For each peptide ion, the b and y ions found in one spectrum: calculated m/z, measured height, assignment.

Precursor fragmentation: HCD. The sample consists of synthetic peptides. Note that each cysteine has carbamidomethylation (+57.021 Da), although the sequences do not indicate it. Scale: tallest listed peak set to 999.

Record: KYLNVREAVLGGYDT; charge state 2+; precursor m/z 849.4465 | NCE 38
120.07 [741] <y1>,
235.09 [940] <y2>,
292.17 [338] <b2>,
405.25 [281] <b3>,
452.26 [685] <b7++>,
487.77 [555] <b8++>,
519.29 [113] <b4>,
537.31 [316] <b9++>,
618.36 [132] <b5>,
625.28 [91] <y6>,
774.46 [281] <b6>,
903.50 [274] <b7>,
974.54 [868] <b8>,
1073.61 [999] <b9>,
1080.53 [239] <y10>,
1179.60 [152] <y11>,
1186.69 [222] <b10>,
1243.72 [199] <b11>,
1293.64 [321] <y12>,
1300.74 [646] <b12>,
1406.73 [241] <y13>

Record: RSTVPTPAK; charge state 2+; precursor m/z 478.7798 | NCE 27
147.11 [418] <y1>,
218.15 [47] <y2>,
400.73 [70] <y8++>,
642.36 [999] <b6>,
800.45 [303] <y8>,
810.45 [377] <b8>

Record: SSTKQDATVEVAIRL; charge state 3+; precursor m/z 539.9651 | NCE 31
132.10 [430] <y1>,
286.20 [56] <y5++>,
288.20 [150] <y2>,
401.29 [250] <y3>,
410.20 [118] <b8++>,
472.32 [734] <y4>,
524.25 [68] <b10++>,
571.39 [749] <y5>,
647.30 [85] <b6>,
700.44 [999] <y6>,
718.34 [148] <b7>,
722.41 [40] <y13++>,
799.50 [249] <y7>,
819.38 [356] <b8>,
918.45 [108] <b9>,
1047.50 [113] <b10>

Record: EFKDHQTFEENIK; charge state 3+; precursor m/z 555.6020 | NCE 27
147.11 [421] <y1>,
277.12 [37] <b2>,
374.24 [70] <y3>,
390.20 [44] <y6++>,
393.18 [139] <b6++>,
443.71 [88] <b7++>,
503.28 [201] <y4>,
573.28 [196] <y9++>,
630.80 [224] <y10++>,
632.33 [514] <y5>,
657.30 [190] <b5>,
694.84 [602] <y11++>,
703.30 [46] <b11++>,
768.38 [168] <y12++>,
779.39 [814] <y6>,
880.44 [999] <y7>,
1008.50 [77] <y8>